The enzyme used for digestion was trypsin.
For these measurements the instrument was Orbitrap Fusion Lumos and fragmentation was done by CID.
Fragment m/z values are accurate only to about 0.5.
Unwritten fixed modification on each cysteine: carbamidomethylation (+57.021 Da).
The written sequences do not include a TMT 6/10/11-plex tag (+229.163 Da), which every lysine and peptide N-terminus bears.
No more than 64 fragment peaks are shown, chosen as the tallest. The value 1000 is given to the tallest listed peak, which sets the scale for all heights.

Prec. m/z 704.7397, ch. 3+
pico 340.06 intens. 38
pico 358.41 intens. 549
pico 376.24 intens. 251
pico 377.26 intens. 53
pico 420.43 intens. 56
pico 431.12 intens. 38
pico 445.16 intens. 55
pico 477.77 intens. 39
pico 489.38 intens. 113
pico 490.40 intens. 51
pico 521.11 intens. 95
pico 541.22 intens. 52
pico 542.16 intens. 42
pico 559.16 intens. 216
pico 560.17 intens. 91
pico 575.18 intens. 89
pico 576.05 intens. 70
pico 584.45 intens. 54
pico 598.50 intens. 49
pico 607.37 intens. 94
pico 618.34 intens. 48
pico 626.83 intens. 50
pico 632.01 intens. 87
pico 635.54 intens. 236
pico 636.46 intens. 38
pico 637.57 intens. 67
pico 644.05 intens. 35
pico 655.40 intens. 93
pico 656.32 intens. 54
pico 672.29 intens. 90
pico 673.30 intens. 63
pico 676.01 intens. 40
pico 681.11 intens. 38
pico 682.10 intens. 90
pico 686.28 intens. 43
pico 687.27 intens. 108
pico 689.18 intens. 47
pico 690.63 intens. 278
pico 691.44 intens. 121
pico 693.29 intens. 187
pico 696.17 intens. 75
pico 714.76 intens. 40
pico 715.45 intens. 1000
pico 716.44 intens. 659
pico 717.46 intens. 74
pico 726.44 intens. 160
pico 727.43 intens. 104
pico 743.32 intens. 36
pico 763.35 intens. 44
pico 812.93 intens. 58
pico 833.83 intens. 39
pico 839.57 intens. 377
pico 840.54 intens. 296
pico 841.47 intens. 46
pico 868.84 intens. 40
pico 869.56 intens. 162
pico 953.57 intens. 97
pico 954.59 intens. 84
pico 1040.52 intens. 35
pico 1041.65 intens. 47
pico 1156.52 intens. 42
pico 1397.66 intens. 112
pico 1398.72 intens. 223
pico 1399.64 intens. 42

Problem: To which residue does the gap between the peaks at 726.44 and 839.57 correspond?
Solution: The distance between the peaks is 113.13, which fits the residue mass of leucine or isoleucine (L/I), 113.08.

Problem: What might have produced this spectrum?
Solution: IIQAAINSDGGQPEIK
Assignment confidence: confident

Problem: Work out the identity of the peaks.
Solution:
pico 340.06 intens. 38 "?"
pico 358.41 intens. 549 "y(4)++"
pico 376.24 intens. 251 "y(1)+"
pico 377.26 intens. 53 "y(1)+ isotope"
pico 420.43 intens. 56 "?"
pico 431.12 intens. 38 "?"
pico 445.16 intens. 55 "?"
pico 477.77 intens. 39 "?"
pico 489.38 intens. 113 "y(2)+"
pico 490.40 intens. 51 "?"
pico 521.11 intens. 95 "b(8)++"
pico 541.22 intens. 52 "?"
pico 542.16 intens. 42 "?"
pico 559.16 intens. 216 "?"
pico 560.17 intens. 91 "?"
pico 575.18 intens. 89 "?"
pico 576.05 intens. 70 "?"
pico 584.45 intens. 54 "b(3)+"
pico 598.50 intens. 49 "?"
pico 607.37 intens. 94 "?"
pico 618.34 intens. 48 "y(3)+"
pico 626.83 intens. 50 "?"
pico 632.01 intens. 87 "?"
pico 635.54 intens. 236 "b(11)++"
pico 636.46 intens. 38 "?"
pico 637.57 intens. 67 "?"
pico 644.05 intens. 35 "?"
pico 655.40 intens. 93 "b(4)+"
pico 656.32 intens. 54 "?"
pico 672.29 intens. 90 "?"
pico 673.30 intens. 63 "?"
pico 676.01 intens. 40 "?"
pico 681.11 intens. 38 "?"
pico 682.10 intens. 90 "?"
pico 686.28 intens. 43 "?"
pico 687.27 intens. 108 "?"
pico 689.18 intens. 47 "?"
pico 690.63 intens. 278 "b(12)-H2O++"
pico 691.44 intens. 121 "?"
pico 693.29 intens. 187 "?"
pico 696.17 intens. 75 "?"
pico 714.76 intens. 40 "?"
pico 715.45 intens. 1000 "y(4)+"
pico 716.44 intens. 659 "?"
pico 717.46 intens. 74 "?"
pico 726.44 intens. 160 "b(5)+"
pico 727.43 intens. 104 "?"
pico 743.32 intens. 36 "?"
pico 763.35 intens. 44 "?"
pico 812.93 intens. 58 "?"
pico 833.83 intens. 39 "?"
pico 839.57 intens. 377 "b(6)+"
pico 840.54 intens. 296 "?"
pico 841.47 intens. 46 "?"
pico 868.84 intens. 40 "?"
pico 869.56 intens. 162 "?"
pico 953.57 intens. 97 "b(7)+"
pico 954.59 intens. 84 "?"
pico 1040.52 intens. 35 "b(8)+"
pico 1041.65 intens. 47 "?"
pico 1156.52 intens. 42 "?"
pico 1397.66 intens. 112 "b(12)+"
pico 1398.72 intens. 223 "?"
pico 1399.64 intens. 42 "?"

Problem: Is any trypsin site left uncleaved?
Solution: Missed sites: 0.